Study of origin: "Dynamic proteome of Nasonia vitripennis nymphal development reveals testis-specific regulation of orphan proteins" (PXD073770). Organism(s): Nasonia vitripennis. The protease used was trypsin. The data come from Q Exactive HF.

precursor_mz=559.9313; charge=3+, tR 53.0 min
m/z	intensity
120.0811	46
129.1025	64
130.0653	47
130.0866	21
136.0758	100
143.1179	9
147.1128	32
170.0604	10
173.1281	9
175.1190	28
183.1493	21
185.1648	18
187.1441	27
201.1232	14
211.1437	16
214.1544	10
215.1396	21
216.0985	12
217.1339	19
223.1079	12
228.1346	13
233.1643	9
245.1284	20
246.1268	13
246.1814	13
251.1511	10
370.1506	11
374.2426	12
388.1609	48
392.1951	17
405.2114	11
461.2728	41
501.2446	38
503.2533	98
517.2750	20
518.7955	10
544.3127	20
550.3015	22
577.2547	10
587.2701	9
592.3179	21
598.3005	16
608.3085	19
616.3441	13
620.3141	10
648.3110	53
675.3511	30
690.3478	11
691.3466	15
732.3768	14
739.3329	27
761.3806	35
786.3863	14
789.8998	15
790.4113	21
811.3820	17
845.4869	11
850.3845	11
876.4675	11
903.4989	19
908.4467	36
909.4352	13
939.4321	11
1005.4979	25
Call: SYHIFYQMM(+15.99)SGAVK (likely); else SYHIFYQM(+15.99)MSGAVK (long shot)
Observed mass: 1676.772 Da
Fragment annotation under the best match:
* 120.0811 = immonium F
* 129.1025 = y1-H2O
* 130.0866 = y1-NH3
* 136.0758 = immonium Y
* 147.1128 = y1
* 216.0985 = internal-SGA
* 223.1079 = a2
* 228.1346 = internal-GAV
* 246.1814 = y2
* 370.1506 = b3-H2O
* 374.2426 = y4
* 388.1609 = b3
* 461.2728 = y5
* 501.2446 = b4
* 544.3127 = y6-CH4SO
* 608.3085 = y6
* 648.3110 = b5
* 675.3511 = y7-CH4SO
* 811.3820 = b6
* 850.3845 = y8-NH3
* 939.4321 = b7